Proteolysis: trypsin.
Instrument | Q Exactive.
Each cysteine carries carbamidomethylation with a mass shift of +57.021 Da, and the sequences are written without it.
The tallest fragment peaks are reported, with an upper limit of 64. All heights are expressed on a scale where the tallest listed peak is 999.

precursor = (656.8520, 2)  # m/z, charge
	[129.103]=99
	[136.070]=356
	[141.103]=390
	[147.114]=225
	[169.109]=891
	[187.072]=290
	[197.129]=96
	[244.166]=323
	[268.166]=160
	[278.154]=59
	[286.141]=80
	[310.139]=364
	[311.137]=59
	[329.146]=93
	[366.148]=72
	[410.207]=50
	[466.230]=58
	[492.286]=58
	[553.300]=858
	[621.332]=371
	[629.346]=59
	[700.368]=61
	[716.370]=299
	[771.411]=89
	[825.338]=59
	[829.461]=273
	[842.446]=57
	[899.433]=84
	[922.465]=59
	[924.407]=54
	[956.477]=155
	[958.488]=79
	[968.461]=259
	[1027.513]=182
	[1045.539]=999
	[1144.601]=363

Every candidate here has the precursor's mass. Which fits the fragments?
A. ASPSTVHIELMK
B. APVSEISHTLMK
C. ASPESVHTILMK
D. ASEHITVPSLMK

Best fit: B
Matched fragment ions of the b and y series: 4 for A, 11 for B, 4 for C and 4 for D.

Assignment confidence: firm
Fragment ions: 129.103 [y1-H2O] | 141.103 [a2] | 147.114 [y1] | 197.129 [internal PV] | 268.166 [b3] | 278.154 [y2] | 466.230 [b5-H2O] | 492.286 [y4] | 621.332 [y11^2+] | 629.346 [y5] | 716.370 [y6] | 829.461 [y7] | 922.465 [b9] | 1045.539 [y9] | 1144.601 [y10]